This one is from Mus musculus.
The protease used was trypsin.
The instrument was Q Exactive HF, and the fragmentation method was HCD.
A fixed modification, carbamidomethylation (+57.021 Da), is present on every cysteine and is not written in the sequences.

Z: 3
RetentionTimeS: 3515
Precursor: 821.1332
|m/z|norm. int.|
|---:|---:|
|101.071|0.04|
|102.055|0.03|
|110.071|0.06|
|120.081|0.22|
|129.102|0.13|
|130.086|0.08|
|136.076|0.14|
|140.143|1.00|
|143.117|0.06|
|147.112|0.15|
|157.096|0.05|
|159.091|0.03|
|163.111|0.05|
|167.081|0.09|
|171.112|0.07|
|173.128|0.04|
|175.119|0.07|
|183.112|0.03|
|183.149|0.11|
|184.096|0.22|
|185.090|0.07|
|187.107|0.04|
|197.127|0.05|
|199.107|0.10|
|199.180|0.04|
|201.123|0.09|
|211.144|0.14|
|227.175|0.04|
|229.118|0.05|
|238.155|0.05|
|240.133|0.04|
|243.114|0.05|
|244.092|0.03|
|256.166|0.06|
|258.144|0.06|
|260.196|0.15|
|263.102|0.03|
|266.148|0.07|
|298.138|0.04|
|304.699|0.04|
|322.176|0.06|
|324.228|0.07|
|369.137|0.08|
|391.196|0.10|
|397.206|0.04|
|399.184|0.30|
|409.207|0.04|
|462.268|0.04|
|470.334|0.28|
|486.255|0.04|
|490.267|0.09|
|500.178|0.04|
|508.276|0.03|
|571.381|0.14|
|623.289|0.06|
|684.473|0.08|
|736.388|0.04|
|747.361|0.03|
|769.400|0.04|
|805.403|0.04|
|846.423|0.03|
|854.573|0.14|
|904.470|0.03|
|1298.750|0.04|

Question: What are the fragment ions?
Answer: 147.112 [y1 +K], 260.196 [y2 +I], 470.334 [y4 +PI], 571.381 [y5 +T], 684.473 [y6 +I], 854.573 [y8 +GL], 1298.750 [y11 +TDK(+100.02)], 322.176 [b3 +(-17.03)-QLP], 409.207 [b4 +S], 508.276 [b5 +V], 736.388 [b7 +DI], 129.102 [y1-H2O], 130.086 [y1-NH3], 391.196 [b4-H2O], 490.267 [b5-H2O], 805.403 [b8-H2O], 904.470 [b9-H2O], 197.127 [a2], 240.133 [internal-SVA-H2O], 258.144 [internal-SVA], 324.228 [internal-PII], 399.184 [internal-PSVD], 101.071 [imm. Q]

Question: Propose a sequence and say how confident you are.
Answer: (-17.03)-QLPSVDISVAVATDK(+100.02)GLITPIIK
Confidence in the match: 99%

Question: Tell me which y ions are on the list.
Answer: y1, y2, y4, y5, y6, y8 and y11.